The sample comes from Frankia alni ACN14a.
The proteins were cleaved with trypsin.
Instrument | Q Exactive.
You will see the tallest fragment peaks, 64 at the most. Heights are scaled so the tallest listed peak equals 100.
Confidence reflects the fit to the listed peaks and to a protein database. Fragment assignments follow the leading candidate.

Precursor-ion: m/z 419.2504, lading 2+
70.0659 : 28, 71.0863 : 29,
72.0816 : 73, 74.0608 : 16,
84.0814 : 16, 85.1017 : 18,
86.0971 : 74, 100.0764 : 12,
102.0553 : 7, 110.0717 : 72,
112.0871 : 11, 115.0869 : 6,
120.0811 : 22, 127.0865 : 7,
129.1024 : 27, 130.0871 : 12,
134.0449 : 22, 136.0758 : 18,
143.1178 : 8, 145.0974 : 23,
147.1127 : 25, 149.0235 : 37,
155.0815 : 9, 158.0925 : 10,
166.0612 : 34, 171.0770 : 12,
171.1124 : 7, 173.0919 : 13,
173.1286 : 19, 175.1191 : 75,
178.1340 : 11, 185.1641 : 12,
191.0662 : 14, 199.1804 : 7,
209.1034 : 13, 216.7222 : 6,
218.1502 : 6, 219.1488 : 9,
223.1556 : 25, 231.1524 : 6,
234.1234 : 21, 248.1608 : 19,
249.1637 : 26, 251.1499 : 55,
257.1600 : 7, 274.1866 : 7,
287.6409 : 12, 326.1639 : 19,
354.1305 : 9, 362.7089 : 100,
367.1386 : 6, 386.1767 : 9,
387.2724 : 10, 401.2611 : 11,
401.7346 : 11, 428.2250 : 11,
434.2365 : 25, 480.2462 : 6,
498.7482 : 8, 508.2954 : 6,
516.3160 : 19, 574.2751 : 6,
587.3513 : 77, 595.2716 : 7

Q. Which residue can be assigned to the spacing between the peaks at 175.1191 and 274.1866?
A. Gap 99.0675: valine (V), residue mass 99.0684.

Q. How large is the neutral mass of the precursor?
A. In daltons, 836.486, from (m/z − 1.00728) × 2.

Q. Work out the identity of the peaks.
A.
- V immonium, 72.0816
- L/I immonium, 86.0971
- E immonium, 102.0553
- H immonium, 110.0717
- R-NH3 immonium, 112.0871
- y1-NH3, 158.0925
- y1, 175.1191
- internal HA, 209.1034
- a2, 223.1556
- b2, 251.1499
- y2-NH3, 257.1600
- y2, 274.1866
- y6(2+), 362.7089
- y3, 387.2724
- y4, 516.3160
- y5, 587.3513

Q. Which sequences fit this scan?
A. LHAEIVR
ID confidence: almost certain, 99%
Close rivals: none found